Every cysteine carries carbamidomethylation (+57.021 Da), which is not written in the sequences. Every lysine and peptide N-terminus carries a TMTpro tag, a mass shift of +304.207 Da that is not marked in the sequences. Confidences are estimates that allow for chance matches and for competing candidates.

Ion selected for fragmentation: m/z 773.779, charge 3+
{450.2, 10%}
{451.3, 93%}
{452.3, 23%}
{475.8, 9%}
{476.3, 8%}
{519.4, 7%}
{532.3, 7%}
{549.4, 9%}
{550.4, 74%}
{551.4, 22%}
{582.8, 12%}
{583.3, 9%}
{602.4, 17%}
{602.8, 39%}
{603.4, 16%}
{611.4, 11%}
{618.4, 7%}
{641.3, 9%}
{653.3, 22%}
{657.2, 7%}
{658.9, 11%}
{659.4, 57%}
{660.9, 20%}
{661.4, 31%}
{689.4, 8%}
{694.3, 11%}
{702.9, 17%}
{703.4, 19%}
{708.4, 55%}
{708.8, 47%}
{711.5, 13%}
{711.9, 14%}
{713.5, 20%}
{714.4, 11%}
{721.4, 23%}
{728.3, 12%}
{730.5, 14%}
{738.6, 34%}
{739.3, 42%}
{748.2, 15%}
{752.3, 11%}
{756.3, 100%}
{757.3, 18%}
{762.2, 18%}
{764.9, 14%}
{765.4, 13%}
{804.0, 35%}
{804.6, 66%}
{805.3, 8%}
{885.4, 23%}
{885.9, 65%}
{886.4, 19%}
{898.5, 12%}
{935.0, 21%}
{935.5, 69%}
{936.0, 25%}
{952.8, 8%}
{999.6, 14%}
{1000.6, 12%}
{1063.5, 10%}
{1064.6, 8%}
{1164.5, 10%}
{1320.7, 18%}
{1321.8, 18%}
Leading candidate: TLVANM(ox)ITGVTQGYVK
Estimated probability: 0.99
Mods: oxidation on M6
Chemical formula: C91[13C]14H177N21[15N]4O30S
Calculated mass: 2318.3165 Da
Protein match: Large ribosomal subunit protein uL6 (rplF, A0A291QE32)
Protein positions: 71-86
Species: Streptomyces formicae
Observed mass: 2318.315 Da
Order not fixed by the main ion series: T1-L2, N5-I7, Q12-G13
Explained peaks: 451.3 y1; 452.3 y1 13C; 519.4 b2; 550.4 y2; 551.4 y2 13C; 582.8 b8^2; 602.4 b9-H2O^2; 611.4 b9^2; 618.4 b3; 660.9 b10^2; 689.4 b4; 711.5 b11^2; 713.5 y3; 714.4 y3 13C; 804.0 b13^2; 885.9 b14^2; 898.5 y5; 935.0 b15^2; 999.6 y6; 1063.5 b7; 1064.6 b7 13C; 1164.5 b8; 1320.7 b10; 1321.8 b10 13C

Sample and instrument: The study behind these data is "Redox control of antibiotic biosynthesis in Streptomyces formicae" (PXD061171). The origin of the sample is Streptomyces formicae. Protein digestion was performed with trypsin. The instrument was Orbitrap Eclipse, and the fragmentation method was CID. Fragment m/z values are accurate only to about 0.5.